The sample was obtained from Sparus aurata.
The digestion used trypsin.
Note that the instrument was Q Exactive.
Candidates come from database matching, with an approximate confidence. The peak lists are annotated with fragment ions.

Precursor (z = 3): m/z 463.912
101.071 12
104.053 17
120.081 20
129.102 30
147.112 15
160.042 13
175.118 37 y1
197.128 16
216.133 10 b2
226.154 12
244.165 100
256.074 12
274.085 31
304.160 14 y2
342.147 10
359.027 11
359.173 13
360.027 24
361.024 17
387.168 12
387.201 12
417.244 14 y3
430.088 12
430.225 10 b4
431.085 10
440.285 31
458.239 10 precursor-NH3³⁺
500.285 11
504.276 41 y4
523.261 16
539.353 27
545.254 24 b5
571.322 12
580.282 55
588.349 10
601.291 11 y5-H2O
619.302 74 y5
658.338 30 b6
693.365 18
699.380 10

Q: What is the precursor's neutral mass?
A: Evaluating 3 × (m/z − 1.00728) gives 1388.714 Da.

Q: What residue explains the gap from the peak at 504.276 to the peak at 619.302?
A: The gap amounts to 115.026; the matching residue is aspartate (D) at residue mass 115.027.

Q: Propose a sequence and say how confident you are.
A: SKVDDLLDSLER, high

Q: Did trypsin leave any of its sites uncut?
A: Uncut after K2; total 1.

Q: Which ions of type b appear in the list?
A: b2, b4, b5 and b6.

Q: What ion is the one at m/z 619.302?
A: The peak at m/z 619.302 is y5: the last 5 residues (DSLER), charge 1+.

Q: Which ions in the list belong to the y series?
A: y1, y2, y3, y4 and y5.